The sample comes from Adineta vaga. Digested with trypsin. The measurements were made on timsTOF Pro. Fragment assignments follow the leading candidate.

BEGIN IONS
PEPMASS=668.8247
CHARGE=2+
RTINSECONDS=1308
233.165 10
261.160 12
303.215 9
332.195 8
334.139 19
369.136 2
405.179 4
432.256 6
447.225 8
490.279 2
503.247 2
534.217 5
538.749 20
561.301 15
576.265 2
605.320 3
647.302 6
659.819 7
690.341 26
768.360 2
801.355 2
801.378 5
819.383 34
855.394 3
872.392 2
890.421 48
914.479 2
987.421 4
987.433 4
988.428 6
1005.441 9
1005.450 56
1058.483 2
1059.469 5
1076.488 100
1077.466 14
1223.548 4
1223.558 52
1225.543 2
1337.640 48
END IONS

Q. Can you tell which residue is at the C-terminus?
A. R = arginine.

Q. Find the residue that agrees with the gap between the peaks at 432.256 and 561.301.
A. The distance between the peaks is 129.045, which fits the residue mass of glutamate (E), 129.043.

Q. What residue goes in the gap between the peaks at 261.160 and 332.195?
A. The step is 71.035; alanine (A) has residue mass 71.037 and matches it.

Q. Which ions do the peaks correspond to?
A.
- 303.215: y2
- 432.256: y3
- 561.301: y4
- 690.341: y5
- 1005.450: y8
- 1076.488: y9
- 538.749: y9(2+)
- 1223.558: y10
- 261.160: b2
- 332.195: b3
- 647.302: b6
- 987.433: y8-H2O
- 988.428: y8-NH3
- 1058.483: y9-H2O
- 1059.469: y9-NH3
- 233.165: a2
- 659.819: parent-H2O(2+)

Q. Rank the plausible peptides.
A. LFAEADEEEKR - 99%

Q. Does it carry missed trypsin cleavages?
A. The missed-cleavage count is 1, with no cut after K10.

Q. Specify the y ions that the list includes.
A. y2, y3, y4, y5, y8, y9 and y10.

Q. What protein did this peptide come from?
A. Vesicle-fusing ATPase (XAT740_LOCUS33458, A0A815K413, Adineta ricciae), residues 375 to 385; the same sequence is also encoded elsewhere (other genes: 10).